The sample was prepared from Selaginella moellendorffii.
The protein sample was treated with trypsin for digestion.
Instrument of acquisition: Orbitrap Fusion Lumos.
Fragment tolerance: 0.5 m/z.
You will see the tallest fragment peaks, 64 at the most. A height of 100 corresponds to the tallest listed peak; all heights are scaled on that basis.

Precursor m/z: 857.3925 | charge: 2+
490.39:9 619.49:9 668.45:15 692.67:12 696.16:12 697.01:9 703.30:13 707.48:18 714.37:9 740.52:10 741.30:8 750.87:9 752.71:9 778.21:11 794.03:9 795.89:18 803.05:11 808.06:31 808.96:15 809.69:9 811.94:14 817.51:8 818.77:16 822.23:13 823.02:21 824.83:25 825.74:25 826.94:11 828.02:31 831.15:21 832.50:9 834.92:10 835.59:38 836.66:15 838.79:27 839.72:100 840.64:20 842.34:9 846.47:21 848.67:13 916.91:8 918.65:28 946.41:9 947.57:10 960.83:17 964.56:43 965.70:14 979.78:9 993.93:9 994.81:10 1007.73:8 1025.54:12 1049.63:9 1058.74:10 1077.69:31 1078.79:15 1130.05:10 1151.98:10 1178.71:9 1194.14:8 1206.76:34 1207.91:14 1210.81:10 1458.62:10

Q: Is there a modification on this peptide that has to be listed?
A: No reportable modification.

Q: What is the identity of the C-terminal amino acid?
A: R, arginine.

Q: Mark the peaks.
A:
  490.39 b5-H2O
  619.49 b6-H2O
  707.48 y6
  740.52 y13²⁺
  817.51 y7-H2O
  835.59 y7
  836.66 y7 iso1
  848.67 precursor-H2O²⁺
  947.57 y8-NH3
  964.56 y8
  965.70 y8 iso1
  1007.73 b9
  1077.69 y9
  1078.79 y9 iso1
  1206.76 y10
  1207.91 y10 iso1

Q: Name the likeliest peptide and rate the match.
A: {"SFSSVEIEQSDGSWR": 0.99}

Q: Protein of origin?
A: Neutral ceramidase (SELMODRAFT_167350, D8R2M6), residues 651 to 665 (not unique: other genes encoding it, 1).